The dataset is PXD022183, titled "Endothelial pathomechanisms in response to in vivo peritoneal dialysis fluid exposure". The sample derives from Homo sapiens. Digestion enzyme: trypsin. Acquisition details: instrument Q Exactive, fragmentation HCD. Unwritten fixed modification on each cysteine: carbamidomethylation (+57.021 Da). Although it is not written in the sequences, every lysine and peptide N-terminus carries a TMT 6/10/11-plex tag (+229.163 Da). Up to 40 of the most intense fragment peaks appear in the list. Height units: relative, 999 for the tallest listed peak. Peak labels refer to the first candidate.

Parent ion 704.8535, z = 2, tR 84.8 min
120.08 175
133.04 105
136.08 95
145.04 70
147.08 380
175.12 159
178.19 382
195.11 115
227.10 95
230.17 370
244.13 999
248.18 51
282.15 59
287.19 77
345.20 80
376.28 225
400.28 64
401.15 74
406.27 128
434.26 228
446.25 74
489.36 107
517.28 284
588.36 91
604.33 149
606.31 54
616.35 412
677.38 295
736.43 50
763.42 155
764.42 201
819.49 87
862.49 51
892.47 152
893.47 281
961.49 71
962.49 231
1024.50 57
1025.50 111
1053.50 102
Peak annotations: y_1 147.08, y_2 244.13, b_1 345.20, b_2 446.25, b_3 517.28, b_4 616.35, b_5 763.42, b_6 892.47, y_2-17 227.10, a_4 588.36, imm F 120.08, imm C(cam) 133.04, whole tag 230.17
Suggested sequence: DTAVFECLPQ
Reliability: 0.99
Modified residues: only the fixed ones | Theoretical neutral mass: 1407.6907 Da | Matched intensity: 49% | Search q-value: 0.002 | Protein: Beta-2-glycoprotein 1 (APOH, P02749) | Cleavage: one end was not made by the enzyme